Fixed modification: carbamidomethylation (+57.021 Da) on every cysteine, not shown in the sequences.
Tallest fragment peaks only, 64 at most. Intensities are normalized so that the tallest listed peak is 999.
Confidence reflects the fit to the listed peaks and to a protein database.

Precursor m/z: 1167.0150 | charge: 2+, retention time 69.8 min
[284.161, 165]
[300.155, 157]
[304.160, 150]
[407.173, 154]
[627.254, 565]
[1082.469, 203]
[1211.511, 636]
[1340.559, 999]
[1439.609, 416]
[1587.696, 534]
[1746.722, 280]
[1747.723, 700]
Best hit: TSLADVCFVEEQNNVYCER, fairly confident
Share of listed intensity explained: 75%; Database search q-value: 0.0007; Organism: Mus musculus; Residues the ladder does not order: T1-V6, C7-F8, Q12-V15, Y16-C17, E18-R19
Identified fragments:
[284.161, 165] [b(3)-H2O+]
[300.155, 157] [internal LAD]
[304.160, 150] [y(2)+]
[407.173, 154] [internal VCF]
[627.254, 565] [y(4)+]
[1082.469, 203] [y(8)+]
[1211.511, 636] [y(9)+]
[1340.559, 999] [y(10)+]
[1439.609, 416] [y(11)+]
[1587.696, 534] [?]
[1746.722, 280] [y(13)+]
[1747.723, 700] [?]

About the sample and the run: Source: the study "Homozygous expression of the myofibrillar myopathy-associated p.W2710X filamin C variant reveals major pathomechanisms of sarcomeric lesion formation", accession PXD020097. Sample source (organism): Mus musculus. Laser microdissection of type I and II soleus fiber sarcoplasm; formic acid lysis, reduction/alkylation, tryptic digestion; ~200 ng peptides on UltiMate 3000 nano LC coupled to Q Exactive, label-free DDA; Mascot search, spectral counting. Cleavage enzyme: trypsin. The mass spectrometer was Q Exactive.